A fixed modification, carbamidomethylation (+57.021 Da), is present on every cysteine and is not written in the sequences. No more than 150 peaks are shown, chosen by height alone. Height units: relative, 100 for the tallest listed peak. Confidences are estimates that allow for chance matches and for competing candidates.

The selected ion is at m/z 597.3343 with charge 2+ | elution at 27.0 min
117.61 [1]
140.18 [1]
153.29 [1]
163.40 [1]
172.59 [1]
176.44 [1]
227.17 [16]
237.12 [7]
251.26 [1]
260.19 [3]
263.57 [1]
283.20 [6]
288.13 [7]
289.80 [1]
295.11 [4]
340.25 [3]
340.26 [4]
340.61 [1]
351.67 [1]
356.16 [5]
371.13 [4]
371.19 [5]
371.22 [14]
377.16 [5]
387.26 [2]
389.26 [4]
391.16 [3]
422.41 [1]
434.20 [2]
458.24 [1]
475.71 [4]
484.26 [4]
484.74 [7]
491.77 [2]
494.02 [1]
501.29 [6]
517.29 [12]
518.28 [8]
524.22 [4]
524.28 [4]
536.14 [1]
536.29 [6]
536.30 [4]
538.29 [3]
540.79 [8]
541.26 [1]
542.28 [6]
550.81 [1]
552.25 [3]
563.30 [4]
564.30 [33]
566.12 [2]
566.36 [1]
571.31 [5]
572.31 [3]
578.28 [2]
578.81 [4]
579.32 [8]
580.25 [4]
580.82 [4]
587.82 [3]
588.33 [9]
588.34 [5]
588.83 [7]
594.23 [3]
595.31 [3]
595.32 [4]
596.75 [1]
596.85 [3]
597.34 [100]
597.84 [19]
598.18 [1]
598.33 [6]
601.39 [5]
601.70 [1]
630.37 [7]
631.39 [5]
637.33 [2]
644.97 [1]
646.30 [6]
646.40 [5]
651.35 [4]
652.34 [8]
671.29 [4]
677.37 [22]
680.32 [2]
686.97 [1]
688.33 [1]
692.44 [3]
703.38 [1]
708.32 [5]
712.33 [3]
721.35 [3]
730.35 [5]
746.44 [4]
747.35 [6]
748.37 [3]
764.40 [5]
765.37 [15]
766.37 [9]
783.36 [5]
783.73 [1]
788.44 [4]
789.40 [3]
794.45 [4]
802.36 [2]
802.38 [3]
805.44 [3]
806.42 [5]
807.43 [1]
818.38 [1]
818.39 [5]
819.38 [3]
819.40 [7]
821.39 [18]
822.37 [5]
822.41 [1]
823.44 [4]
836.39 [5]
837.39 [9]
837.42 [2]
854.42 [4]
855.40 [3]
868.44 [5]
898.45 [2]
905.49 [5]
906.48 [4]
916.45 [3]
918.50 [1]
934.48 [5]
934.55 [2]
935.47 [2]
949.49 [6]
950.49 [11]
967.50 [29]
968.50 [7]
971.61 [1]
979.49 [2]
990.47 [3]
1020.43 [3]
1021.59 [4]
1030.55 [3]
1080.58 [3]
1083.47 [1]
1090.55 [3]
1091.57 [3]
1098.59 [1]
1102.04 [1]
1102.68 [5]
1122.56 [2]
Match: ILLAELEQLK plus an aluminium ion in place of three protons (+23.958 Da), site not determined [high, 90%]
Protein: Vimentin (VIM, P08670)
Position in protein: 130-139
Explained peaks: 260.19 -> y2 | 517.29 -> y4 | 630.37 -> y5 | 854.42 -> y7 | 967.50 -> y8 | 484.26 -> y8^2 | 1080.58 -> y9 | 540.79 -> y9^2 | 227.17 -> b2 | 340.26 -> b3 | 564.30 -> b5 | 677.37 -> b6 | 806.42 -> b7 | 934.48 -> b8 | 371.22 -> y3-17 | 765.37 -> y6-18 | 836.39 -> y7-18 | 837.39 -> y7-17 | 949.49 -> y8-18 | 950.49 -> y8-17 | 916.45 -> b8-18 | 1030.55 -> b9-17 | 906.48 -> a8 | 588.33 -> prec-18^2 | 597.34 -> prec^2 | 371.19 -> internal LEQ | 588.83 -> prec-18^2 M+1 | 597.84 -> prec^2 M+1 | 598.33 -> prec^2 M+2 | 766.37 -> y6-18 M+1 | 807.43 -> b7 M+1 | 968.50 -> y8 M+1

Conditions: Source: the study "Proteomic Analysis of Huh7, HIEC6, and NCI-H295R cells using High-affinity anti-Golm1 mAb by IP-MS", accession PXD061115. The specimen is from Homo sapiens. Sample details: strain: NCI-H295R; treatment: control IgG pull-down; extract: immunoprecipitation. Protein cleavage by trypsin. Which instrument? Bruker Daltonics timsTOF series.